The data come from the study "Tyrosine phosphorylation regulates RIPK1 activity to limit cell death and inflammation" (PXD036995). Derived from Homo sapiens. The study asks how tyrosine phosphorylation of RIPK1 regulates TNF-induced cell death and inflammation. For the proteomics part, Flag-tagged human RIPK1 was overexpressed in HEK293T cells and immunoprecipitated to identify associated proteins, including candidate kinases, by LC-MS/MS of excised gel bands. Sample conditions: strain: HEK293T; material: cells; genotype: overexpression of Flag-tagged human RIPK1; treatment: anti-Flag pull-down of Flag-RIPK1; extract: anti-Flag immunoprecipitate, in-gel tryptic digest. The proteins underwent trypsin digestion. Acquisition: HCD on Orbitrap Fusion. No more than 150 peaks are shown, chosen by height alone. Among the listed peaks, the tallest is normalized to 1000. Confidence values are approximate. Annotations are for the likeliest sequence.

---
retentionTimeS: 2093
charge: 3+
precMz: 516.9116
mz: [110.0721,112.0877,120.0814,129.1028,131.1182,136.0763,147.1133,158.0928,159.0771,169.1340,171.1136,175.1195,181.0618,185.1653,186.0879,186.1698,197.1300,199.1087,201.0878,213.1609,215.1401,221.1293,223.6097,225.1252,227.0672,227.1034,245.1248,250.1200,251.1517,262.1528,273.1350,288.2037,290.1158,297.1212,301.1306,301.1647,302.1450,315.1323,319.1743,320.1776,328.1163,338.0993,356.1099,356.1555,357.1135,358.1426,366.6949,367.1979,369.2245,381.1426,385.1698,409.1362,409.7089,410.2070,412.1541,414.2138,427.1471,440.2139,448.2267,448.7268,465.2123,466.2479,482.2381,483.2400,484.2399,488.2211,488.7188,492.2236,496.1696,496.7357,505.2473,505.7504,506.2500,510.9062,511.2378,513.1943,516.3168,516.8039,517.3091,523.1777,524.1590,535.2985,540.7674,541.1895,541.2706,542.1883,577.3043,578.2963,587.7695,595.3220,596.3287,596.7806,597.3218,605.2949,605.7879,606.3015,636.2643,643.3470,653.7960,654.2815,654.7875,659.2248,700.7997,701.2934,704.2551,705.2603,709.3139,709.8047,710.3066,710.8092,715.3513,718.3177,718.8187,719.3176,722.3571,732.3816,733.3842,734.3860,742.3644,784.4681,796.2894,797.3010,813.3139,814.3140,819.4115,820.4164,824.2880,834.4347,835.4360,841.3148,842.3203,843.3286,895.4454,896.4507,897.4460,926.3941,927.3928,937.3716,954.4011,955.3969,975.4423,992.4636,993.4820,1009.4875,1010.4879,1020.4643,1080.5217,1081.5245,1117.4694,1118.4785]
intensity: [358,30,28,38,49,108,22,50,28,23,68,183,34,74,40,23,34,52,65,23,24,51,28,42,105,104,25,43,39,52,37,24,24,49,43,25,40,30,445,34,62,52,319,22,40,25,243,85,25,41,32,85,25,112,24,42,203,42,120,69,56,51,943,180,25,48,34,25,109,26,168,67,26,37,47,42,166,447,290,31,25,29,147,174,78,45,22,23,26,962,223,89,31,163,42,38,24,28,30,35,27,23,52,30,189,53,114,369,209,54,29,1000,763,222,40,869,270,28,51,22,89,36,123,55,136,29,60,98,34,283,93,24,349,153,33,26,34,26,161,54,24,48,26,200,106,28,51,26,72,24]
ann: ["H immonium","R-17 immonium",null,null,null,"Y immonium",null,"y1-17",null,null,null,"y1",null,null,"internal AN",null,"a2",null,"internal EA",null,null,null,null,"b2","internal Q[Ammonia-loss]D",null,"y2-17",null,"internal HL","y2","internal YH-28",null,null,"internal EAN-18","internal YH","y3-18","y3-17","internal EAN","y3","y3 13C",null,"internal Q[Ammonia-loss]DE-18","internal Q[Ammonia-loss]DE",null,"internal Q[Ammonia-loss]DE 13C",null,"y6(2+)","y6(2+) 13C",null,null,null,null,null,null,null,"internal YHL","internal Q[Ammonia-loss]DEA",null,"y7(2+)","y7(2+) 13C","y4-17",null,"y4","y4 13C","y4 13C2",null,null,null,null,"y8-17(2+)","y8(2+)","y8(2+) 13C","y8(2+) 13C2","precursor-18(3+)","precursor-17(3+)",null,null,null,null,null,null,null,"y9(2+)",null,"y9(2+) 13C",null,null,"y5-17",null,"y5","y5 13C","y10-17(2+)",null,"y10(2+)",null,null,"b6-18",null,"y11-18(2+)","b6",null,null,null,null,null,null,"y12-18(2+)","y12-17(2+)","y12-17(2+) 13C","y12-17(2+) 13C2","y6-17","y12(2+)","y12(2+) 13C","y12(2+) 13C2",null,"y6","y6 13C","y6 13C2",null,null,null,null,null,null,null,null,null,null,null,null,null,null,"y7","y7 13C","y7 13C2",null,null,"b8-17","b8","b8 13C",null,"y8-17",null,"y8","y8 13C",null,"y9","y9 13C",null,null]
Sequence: LQ[Ammonia-loss]DEANYHLYGSR
P(correct): 75%
Neutral mass: 1547.713 Da